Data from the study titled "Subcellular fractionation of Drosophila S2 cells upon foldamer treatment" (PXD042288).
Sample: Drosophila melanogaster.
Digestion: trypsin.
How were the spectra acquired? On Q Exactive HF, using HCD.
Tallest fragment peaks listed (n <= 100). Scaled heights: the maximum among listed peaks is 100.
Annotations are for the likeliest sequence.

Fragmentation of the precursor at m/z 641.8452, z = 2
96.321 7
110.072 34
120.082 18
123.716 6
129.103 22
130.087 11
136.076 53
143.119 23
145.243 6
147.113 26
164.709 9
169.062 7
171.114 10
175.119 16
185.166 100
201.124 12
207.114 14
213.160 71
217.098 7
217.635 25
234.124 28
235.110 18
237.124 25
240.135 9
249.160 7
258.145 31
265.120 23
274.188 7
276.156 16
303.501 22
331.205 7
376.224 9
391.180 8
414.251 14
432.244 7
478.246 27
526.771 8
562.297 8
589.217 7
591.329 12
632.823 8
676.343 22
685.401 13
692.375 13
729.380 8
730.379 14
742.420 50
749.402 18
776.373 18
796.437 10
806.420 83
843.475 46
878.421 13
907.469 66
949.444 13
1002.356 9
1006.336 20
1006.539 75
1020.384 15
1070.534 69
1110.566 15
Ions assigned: 175.12 (y1 +R) | 274.19 (y2 +V) | 478.25 (y4 +GM(+15.99)) | 591.33 (y5 +I) | 749.40 (y7 +GT) | 806.42 (y8 +G) | 907.47 (y9 +T) | 1070.53 (y10 +Y) | 213.16 (b2 +VI) | 376.22 (b3 +Y) | 685.40 (y7-64) | 742.42 (y8-64) | 843.48 (y9-64) | 1006.54 (y10-64) | 185.17 (a2) | 143.12 (int(IG-28)) | 171.11 (int(IG)) | 237.12 (int(YT-28)) | 265.12 (int(YT)) | 136.08 (imm(Y))
Possible identities:
* VIYTGGTIGM(+15.99)VR (confident, 99%)
Molecular formula: C56H95N15O17S | Monoisotopic mass: 1281.6751 Da | Mass error: +0.6 ppm | Backbone bonds with an ion: 8 of 11 | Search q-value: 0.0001 | Species: Drosophila melanogaster | Precursor neutral mass: 1281.676 Da | Order not fixed by the main ion series: V1-I2, G6-T7, G9-M10